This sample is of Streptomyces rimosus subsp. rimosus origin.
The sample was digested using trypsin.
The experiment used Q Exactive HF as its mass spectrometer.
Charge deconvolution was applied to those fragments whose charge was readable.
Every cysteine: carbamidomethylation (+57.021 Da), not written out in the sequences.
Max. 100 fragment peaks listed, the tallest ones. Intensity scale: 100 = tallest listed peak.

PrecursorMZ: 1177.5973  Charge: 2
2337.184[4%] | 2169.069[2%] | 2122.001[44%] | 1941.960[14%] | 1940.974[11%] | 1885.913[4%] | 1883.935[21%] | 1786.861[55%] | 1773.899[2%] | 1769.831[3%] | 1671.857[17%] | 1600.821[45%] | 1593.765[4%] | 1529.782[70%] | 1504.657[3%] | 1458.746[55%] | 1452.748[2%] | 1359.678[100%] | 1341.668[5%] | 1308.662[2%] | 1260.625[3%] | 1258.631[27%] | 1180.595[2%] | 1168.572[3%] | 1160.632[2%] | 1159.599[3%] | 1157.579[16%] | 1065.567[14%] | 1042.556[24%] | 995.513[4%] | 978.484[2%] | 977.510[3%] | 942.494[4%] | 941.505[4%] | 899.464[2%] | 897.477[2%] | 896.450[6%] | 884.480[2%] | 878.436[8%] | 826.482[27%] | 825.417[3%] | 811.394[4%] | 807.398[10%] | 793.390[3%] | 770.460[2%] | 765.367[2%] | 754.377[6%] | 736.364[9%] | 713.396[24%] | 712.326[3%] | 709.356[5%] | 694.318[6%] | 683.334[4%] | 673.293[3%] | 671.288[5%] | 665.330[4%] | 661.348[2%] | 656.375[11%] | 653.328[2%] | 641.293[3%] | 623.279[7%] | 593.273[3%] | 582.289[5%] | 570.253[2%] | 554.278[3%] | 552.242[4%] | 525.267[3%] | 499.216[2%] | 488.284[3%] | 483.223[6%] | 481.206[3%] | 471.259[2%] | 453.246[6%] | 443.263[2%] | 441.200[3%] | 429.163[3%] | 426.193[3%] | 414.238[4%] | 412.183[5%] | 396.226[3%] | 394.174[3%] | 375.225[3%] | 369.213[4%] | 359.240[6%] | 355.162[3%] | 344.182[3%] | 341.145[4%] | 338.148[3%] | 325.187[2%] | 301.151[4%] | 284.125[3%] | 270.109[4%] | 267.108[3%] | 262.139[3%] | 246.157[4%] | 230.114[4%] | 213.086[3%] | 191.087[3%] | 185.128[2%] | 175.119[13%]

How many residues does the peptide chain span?
25 residues long.

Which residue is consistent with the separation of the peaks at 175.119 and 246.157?
With a residue mass of 71.037, alanine (A) matches the gap of 71.038.

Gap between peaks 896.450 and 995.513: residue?
The interval measures 99.063 and matches valine (V), residue mass 99.068.

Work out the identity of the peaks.
m/z 175.119: y1
m/z 246.157: y2
m/z 359.240: y3
m/z 488.284: y4
m/z 656.375: y6
m/z 713.396: y7
m/z 826.482: y8
m/z 941.505: y9
m/z 1042.556: y10
m/z 1157.579: y11
m/z 1258.631: y12
m/z 1359.678: y13
m/z 1458.746: y14
m/z 1529.782: y15
m/z 1600.821: y16
m/z 1671.857: y17
m/z 1883.935: y19
m/z 1940.974: y20
m/z 185.128: b2
m/z 414.238: b5
m/z 471.259: b6
m/z 683.334: b8
m/z 754.377: b9
m/z 825.417: b10
m/z 896.450: b11
m/z 995.513: b12
m/z 1341.668: y13-H2O
m/z 325.187: b4-H2O
m/z 396.226: b5-H2O
m/z 453.246: b6-H2O
m/z 665.330: b8-H2O
m/z 736.364: b9-H2O
m/z 807.398: b10-H2O
m/z 878.436: b11-H2O
m/z 977.510: b12-H2O
m/z 443.263: a6
m/z 213.086: internal-PD
m/z 230.114: internal-ATG
m/z 270.109: internal-GPD
m/z 284.125: internal-PDA
m/z 301.151: internal-ATGA
m/z 341.145: internal-AGPD
m/z 355.162: internal-PDAA
m/z 525.267: internal-PDAAAV

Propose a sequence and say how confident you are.
LATGAGPDAAAVTTDTDLGPAELAR - very high, 99%

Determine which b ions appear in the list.
b2, b5, b6, b8, b9, b10, b11 and b12.